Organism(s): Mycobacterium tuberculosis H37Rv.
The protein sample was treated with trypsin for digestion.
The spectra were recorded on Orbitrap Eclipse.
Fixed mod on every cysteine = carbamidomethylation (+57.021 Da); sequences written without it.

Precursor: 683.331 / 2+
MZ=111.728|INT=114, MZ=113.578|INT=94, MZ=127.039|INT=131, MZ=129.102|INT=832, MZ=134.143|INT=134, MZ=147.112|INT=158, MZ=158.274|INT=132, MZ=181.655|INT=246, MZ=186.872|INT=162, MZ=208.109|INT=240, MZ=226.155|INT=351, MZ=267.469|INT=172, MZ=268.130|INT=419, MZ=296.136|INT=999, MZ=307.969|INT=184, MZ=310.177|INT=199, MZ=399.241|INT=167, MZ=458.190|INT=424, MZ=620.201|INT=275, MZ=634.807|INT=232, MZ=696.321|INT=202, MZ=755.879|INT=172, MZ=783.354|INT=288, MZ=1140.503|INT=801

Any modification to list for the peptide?
Nope.

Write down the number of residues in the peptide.
The peptide has 11 residues.

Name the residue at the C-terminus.
K (lysine).

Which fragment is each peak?
y1-H2O 129.102; y1 147.112; b2 226.155; y2 310.177; y10++ 634.807; y5 696.321; y6 783.354; y9 1140.503

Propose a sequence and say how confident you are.
PKEEVSEQEYK 0.99

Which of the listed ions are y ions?
y1, y2, y5, y6, y9 and y10.

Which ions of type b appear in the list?
b2.

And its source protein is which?
Chaperone protein HtpG (htpG, P9WMJ7), residues 254 to 264.